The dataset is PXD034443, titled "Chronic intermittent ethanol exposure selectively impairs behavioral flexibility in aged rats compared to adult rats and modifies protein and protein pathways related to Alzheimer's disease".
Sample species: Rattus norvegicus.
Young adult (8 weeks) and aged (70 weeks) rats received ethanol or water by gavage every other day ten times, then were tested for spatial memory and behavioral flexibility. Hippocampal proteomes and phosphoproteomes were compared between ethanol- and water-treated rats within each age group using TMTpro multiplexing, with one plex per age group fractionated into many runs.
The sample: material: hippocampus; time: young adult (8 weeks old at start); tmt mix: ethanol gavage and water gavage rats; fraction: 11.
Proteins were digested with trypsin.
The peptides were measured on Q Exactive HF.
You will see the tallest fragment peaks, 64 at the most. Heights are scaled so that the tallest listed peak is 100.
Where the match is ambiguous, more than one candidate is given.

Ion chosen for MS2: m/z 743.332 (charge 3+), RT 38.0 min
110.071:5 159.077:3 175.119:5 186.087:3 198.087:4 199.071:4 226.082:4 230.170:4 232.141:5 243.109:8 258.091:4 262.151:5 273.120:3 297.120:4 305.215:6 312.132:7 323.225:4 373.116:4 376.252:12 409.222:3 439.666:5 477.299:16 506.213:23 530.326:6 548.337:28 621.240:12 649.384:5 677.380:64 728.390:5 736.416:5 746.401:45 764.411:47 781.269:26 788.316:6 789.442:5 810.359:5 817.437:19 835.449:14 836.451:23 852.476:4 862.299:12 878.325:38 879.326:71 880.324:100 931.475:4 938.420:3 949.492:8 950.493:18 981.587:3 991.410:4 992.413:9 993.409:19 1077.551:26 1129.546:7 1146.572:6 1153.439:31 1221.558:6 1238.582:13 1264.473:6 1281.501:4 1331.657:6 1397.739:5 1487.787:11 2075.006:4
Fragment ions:
y1: 175.119
y2: 232.141
y4: 506.213
y5: 621.240
y6: 781.269
y7: 878.325
y7++: 439.666
y8: 991.410
b1: 376.252
b2: 477.299
b3: 548.337
b4: 677.380
b5: 764.411
b6: 835.449
b7: 949.492
b8: 1077.551
b3-H2O: 530.326
b5-H2O: 746.401
b6-H2O: 817.437
b7-H2O: 931.475
a4: 649.384
a5: 736.416
internal SA: 159.077
internal AN: 186.087
internal NQ: 243.109
internal PC(cam): 258.091
internal SAN: 273.120
internal PC(cam)D: 373.116
intact tag: 305.215
Top candidate: (tmtpro)-ATAESANQC(cam)LPC(cam)DC(cam)NGR
Assignment confidence: confident
Next best: none
Modified residues: a TMTpro tag on the N-terminus, carbamidomethylation on C9, carbamidomethylation on C12 and carbamidomethylation on C14; Matched intensity: 51%; Source protein: Laminin subunit gamma-1 (Lamc1, F1MAA7); Position in protein: 329-345; Residues whose order the peaks leave open: C14-N15